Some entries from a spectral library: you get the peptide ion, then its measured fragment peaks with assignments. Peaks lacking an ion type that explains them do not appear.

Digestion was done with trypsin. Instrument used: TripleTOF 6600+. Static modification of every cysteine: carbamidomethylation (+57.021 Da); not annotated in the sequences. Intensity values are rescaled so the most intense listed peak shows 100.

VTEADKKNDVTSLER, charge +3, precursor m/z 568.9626
{173.129, 54} (a2)
{175.118, 14} (y1)
{244.126, 14} (y4-NH3^2)
{330.164, 14} (b3)
{504.281, 27} (y4)
{535.943, 41} (y14^3)
{550.787, 20} (b10^2)
{563.289, 27} (parent-NH3^3)
{605.337, 47} (y5)
{688.365, 47} (y12^2)
{704.402, 20} (y6)
{1001.489, 14} (b9)
{1061.567, 16} (y9)
{1172.623, 6} (y10-NH3)
{1189.673, 20} (y10)
{1504.745, 100} (y13)
{1605.809, 58} (y14)
P(correct): 99%

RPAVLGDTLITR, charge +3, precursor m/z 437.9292
{143.117, 15} (AV-CO internal)
{171.114, 40} (AV internal)
{175.121, 18} (y1)
{276.166, 31} (y2)
{325.202, 29} (b3)
{389.244, 100} (y3)
{405.723, 18} (b8^2)
{424.266, 100} (b4)
{431.924, 44} (parent-H2O^3)
{444.768, 15} (y8^2)
{502.331, 52} (y4)
{537.352, 22} (b5)
{594.369, 15} (b6)
{709.395, 54} (b7)
{718.421, 11} (y6)
{757.415, 18} (y7-H2O)
{775.429, 65} (y7)
{792.435, 47} (b8-H2O)
{810.442, 69} (b8)
{870.489, 4} (y8-H2O)
{905.520, 15} (b9-H2O)
{923.530, 33} (b9)
{969.563, 3} (y9-H2O)
P(correct): 99%